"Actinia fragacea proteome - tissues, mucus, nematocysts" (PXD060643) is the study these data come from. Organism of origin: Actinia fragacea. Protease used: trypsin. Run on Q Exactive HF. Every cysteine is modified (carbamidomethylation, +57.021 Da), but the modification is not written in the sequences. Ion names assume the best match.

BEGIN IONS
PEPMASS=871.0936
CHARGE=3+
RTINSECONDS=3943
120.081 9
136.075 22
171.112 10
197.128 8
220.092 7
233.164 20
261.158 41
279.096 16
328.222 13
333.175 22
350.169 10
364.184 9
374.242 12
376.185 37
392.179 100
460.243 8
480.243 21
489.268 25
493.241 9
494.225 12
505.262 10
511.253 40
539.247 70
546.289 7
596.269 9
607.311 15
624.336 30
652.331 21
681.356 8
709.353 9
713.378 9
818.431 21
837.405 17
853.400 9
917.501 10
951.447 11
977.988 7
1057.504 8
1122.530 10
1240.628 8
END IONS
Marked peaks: y8+ at 818.43, y9+ +V at 917.50, y12+ +GEH at 1240.63, y20++ at 1057.50, b5-H2O+ at 480.24, a2+ at 171.11
Peptide candidates:
* TPGLECSGVVEEIGEHVTGIEVGSR | about even
Precursor neutral mass: 2610.259 Da